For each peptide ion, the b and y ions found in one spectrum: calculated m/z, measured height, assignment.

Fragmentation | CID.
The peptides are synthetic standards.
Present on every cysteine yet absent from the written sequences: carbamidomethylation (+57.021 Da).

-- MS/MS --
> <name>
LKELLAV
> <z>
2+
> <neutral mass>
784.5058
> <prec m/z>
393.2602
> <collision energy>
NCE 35
# m/z|intensità|assegnazione
118.0863|0.16|y1
189.1234|0.35|y2
242.1863|0.20|b2
302.2074|0.16|y3
334.7207|0.13|b6^2
371.2289|0.04|b3
415.2915|0.02|y4
484.3130|0.23|b4
544.3341|0.22|y5
597.3970|0.53|b5
668.4341|1.00|b6
672.4291|0.11|y6

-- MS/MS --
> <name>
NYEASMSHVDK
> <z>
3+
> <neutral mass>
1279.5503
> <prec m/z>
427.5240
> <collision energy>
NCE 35
# m/z|intensità|assegnazione
278.1135|0.15|b2
293.1532|0.01|y5^2
358.6734|0.03|y6^2
402.1895|0.17|y7^2
407.1561|0.04|b3
437.7080|0.33|y8^2
502.2293|1.00|y9^2
583.7610|0.16|y10^2
585.2991|0.04|y5
803.3716|0.01|y7

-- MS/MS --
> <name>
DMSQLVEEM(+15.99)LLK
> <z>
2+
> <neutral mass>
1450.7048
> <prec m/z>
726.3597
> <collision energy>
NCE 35
# m/z|intensità|assegnazione
247.0747|0.02|b2
260.1969|0.07|y2
373.2809|0.08|y3
389.7044|0.01|y6^2
439.2386|0.02|y7^2
462.1653|0.10|b4
495.7806|0.02|y8^2
520.3163|0.18|y4
559.8099|0.03|y9^2
575.2494|0.28|b5
603.3259|0.05|y10^2
649.3589|0.38|y5
668.8462|0.04|y11^2
674.3178|0.46|b6
778.4015|1.00|y6
803.3604|0.16|b7
877.4699|0.78|y7
932.4030|0.12|b8
990.5540|0.46|y8
1079.4384|0.06|b9
1192.5225|0.22|b10
1205.6447|0.01|y10
1305.6064|0.58|b11

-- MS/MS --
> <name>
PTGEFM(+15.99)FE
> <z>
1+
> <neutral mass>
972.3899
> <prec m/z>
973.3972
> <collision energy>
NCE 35
# m/z|intensità|assegnazione
295.1288|0.11|y2
385.1718|0.27|b4
442.1642|0.17|y3
532.2402|0.54|b5
589.2327|0.28|y4
679.2756|0.60|b6
718.2753|0.02|y5
775.2967|0.17|y6
826.3440|1.00|b7
876.3444|0.12|y7

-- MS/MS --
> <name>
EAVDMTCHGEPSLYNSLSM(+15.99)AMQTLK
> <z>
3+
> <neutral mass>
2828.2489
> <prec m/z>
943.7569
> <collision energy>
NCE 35
# m/z|intensità|assegnazione
361.2445|0.02|y3
489.3031|0.01|y4
620.3436|0.02|y5
691.3807|0.02|y6
714.3001|0.01|b13^2
758.3809|0.01|y13^2
795.8318|0.02|b14^2
801.8969|0.01|y14^2
838.4161|0.03|y7
850.4233|0.07|y15^2
852.8533|0.03|b15^2
896.3693|0.03|b16^2
914.9446|0.02|y16^2
925.4482|1.00|y8
996.4273|0.01|b18^2
1001.3815|0.01|b9
1038.5322|0.03|y9
1069.9451|0.01|b19^2
1092.0001|0.01|y19^2
1105.4636|0.04|b20^2
1125.5642|0.03|y10
1130.4241|0.07|b10
1142.5239|0.03|y20^2
1170.9838|0.02|b21^2
1235.0131|0.05|b22^2
1239.6072|0.03|y11
1342.0790|0.02|b24^2
1402.6705|0.01|y12

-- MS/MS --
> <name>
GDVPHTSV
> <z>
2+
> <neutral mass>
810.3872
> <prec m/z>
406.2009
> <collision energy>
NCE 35
# m/z|intensità|assegnazione
173.0557|0.07|b2
272.1241|0.27|b3
306.1660|0.02|y3
320.1767|0.26|y6^2
347.6614|0.04|b7^2
369.1768|0.04|b4
377.6901|0.02|y7^2
443.2249|0.03|y4
506.2358|0.01|b5
540.2776|1.00|y5
607.2834|0.01|b6
639.3461|0.20|y6
694.3155|0.08|b7

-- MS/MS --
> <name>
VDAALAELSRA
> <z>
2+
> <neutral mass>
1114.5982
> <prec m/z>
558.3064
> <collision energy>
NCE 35
# m/z|intensità|assegnazione
246.1561|0.11|y2
286.1397|0.03|b3
333.1881|0.13|y3
357.1768|0.05|b4
446.2722|0.11|y4
470.2609|0.16|b5
513.7825|1.00|b10^2
541.2980|0.13|b6
575.3148|0.16|y5
646.3519|0.29|y6
670.3406|0.08|b7
759.4359|0.13|y7
783.4247|0.16|b8
830.4730|0.03|y8
870.4567|0.11|b9
901.5101|0.05|y9

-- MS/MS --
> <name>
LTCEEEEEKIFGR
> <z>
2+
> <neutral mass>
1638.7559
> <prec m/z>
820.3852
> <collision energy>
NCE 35
# m/z|intensità|assegnazione
232.1404|0.04|y2
375.1697|0.34|b3
379.2088|0.40|y3
492.2929|0.41|y4
504.2122|0.06|b4
568.7828|0.06|y9^2
574.7424|0.03|b9^2
620.3879|0.33|y5
631.2845|0.04|b10^2
633.2549|0.03|b5
704.8187|0.16|b11^2
713.3194|1.00|y11^2
733.3294|0.02|b12^2
749.4304|0.30|y6
762.2974|0.09|b6
763.8432|0.41|y12^2
878.4730|0.35|y7
891.3400|0.09|b7
1007.5156|0.52|y8
1020.3826|0.15|b8
1136.5582|0.45|y9
1148.4775|0.08|b9
1261.5616|0.30|b10
1265.6008|0.20|y10
1408.6301|0.12|b11
1425.6315|0.09|y11
1465.6515|0.03|b12

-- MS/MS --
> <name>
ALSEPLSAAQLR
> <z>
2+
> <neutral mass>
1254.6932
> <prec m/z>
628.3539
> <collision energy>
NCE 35
# m/z|intensità|assegnazione
185.1284|0.03|b2
272.1605|0.03|b3
288.2030|0.05|y2
401.2031|0.13|b4
416.2616|0.06|y3
428.2560|0.30|y8^2
487.2987|0.14|y4
492.7773|0.04|y9^2
498.2558|0.01|b5
536.2933|0.15|y10^2
558.3358|0.10|y5
592.8353|0.04|y11^2
611.3399|0.08|b6
645.3679|0.14|y6
698.3719|0.05|b7
758.4519|0.03|y7
769.4091|0.06|b8
840.4462|0.03|b9
855.5047|1.00|y8
968.5048|0.03|b10
984.5472|0.05|y9
1071.5793|0.17|y10
1081.5887|0.03|b11

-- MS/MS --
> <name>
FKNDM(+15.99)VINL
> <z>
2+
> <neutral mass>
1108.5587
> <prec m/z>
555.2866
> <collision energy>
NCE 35
# m/z|intensità|assegnazione
246.1448|0.32|y2
276.1707|0.07|b2
359.2289|0.09|y3
376.1758|0.02|b6^2
390.2136|0.06|b3
432.7178|0.14|b7^2
458.2973|0.16|y4
481.7524|0.27|y8^2
489.7393|0.56|b8^2
505.2405|0.10|b4
605.3327|0.04|y5
652.2759|0.16|b5
751.3444|0.24|b6
834.4026|0.07|y7
864.4284|1.00|b7
978.4713|0.10|b8

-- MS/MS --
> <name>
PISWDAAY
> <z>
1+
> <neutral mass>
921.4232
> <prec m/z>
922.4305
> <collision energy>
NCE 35
# m/z|intensità|assegnazione
298.1761|0.03|b3
484.2554|0.09|b4
599.2824|0.64|b5
625.2617|0.08|y5
670.3195|0.39|b6
712.2937|0.10|y6
741.3566|1.00|b7